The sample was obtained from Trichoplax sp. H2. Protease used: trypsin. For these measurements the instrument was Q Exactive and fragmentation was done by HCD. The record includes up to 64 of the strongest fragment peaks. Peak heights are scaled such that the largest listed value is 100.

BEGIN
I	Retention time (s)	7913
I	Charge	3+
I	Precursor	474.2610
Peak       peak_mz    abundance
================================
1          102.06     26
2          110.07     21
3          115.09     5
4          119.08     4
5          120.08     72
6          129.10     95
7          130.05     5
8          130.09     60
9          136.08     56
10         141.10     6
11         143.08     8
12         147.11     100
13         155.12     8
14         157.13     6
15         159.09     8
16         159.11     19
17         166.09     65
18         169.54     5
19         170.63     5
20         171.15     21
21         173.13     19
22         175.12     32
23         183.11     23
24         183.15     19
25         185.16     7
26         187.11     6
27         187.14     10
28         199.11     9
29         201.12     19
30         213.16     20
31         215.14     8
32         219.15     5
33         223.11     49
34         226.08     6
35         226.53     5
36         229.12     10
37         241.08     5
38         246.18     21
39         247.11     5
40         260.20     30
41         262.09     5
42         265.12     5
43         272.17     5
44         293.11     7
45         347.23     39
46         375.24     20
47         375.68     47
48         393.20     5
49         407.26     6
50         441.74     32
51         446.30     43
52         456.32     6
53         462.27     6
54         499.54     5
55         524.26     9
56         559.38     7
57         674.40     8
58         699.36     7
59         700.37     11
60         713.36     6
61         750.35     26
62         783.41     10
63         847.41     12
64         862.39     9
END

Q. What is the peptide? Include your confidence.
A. KFVEENDLVTVK (confident, 99%)

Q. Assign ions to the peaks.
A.
147.11  y1
246.18  y2
347.23  y3
446.30  y4
559.38  y5
674.40  y6
375.24  b3
862.39  b7
129.10  y1-H2O
130.09  y1-NH3
215.14  y4-NH3^2
102.06  immonium E
120.08  immonium F